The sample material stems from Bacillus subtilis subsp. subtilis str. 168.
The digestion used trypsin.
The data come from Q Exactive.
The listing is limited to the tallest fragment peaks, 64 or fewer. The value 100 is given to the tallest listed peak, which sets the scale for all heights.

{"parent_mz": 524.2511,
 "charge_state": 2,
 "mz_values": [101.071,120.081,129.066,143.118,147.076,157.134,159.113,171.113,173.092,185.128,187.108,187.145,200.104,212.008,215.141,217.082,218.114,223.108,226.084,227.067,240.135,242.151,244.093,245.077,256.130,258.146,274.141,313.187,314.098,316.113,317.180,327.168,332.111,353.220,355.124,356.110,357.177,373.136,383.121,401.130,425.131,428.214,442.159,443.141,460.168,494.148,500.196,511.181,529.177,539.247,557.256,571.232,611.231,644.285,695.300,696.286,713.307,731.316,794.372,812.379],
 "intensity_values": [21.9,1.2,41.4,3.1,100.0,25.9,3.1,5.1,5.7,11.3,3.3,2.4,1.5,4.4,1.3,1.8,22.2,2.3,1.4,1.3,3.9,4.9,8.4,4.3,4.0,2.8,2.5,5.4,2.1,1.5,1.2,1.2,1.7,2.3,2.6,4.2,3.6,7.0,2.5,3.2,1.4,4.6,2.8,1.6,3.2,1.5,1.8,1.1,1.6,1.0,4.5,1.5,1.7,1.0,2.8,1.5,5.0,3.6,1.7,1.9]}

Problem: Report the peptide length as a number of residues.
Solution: Length: 11 residues.

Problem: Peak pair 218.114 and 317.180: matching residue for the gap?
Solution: With a residue mass of 99.068, valine (V) matches the gap of 99.066.

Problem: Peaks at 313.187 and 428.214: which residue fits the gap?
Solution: A difference of 115.027 is observed; it matches aspartate (D), residue mass 115.027.

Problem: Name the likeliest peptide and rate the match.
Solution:
1) ALQDESSVAGA, confident

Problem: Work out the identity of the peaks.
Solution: 101.071 [imm Q], 129.066 [y2-H2O], 143.118 [internal-VA-CO], 147.076 [y2], 157.134 [a2], 159.113 [internal-SV-CO], 171.113 [internal-VA], 185.128 [b2], 187.108 [internal-SV], 200.104 [y3-H2O], 217.082 [internal-ES], 218.114 [y3], 227.067 [internal-DE-H2O], 240.135 [internal-SVA-H2O], 242.151 [internal-LQ], 244.093 [internal-QD], 245.077 [internal-DE], 256.130 [internal-SSV-H2O], 258.146 [internal-SVA], 274.141 [internal-SSV], 313.187 [b3], 314.098 [internal-DES-H2O], 317.180 [y4], 332.111 [internal-DES], 355.124 [internal-QDE-H2O], 357.177 [internal-LQD], 373.136 [internal-QDE], 428.214 [b4], 460.168 [internal-QDES], 539.247 [b5-H2O], 557.256 [b5], 644.285 [b6], 713.307 [b7-H2O], 731.316 [b7], 812.379 [b8-H2O]

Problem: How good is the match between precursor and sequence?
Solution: theoretical_mz=524.2513; error=-0.4 ppm.

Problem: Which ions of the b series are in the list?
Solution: b2, b3, b4, b5, b6 and b7.

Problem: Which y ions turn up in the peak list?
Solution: y2, y3 and y4.

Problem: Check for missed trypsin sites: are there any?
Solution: No missed sites.